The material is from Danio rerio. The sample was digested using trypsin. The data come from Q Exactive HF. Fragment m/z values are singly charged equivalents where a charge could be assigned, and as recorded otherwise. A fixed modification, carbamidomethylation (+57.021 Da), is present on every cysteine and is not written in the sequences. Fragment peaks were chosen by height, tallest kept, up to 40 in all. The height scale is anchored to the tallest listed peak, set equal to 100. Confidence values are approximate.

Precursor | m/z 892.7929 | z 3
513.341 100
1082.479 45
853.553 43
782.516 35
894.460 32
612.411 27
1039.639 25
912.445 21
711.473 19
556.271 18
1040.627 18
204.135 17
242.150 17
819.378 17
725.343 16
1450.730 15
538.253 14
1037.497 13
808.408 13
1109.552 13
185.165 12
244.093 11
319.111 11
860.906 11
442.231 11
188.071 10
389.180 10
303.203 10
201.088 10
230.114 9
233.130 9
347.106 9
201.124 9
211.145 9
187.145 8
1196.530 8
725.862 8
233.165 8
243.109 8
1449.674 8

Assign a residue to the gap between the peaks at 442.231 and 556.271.
That is a gap of 114.040, so it matches asparagine (N) (residue mass 114.043).

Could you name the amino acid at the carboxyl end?
Lysine, i.e. K.

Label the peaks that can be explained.
y2 +GK 204.135 | y3 +V 303.203 | y5 +PL 513.341 | y6 +V 612.411 | y7 +V 711.473 | y8 +A 782.516 | y9 +A 853.553 | y10 +W 1039.639 | b2 +EA 201.088 | b4 +IQ 442.231 | b5 +N 556.271 | b10 1082.479 | internal PL 211.145 | internal IQ 242.150 | internal QN 243.109 | internal QD 244.093

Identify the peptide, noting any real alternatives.
  EAIQNPNDEALQDQAWAAVVPLVGK | 99%

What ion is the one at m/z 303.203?
m/z 303.203 represents y3, namely the last 3 residues (VGK), charge 1+.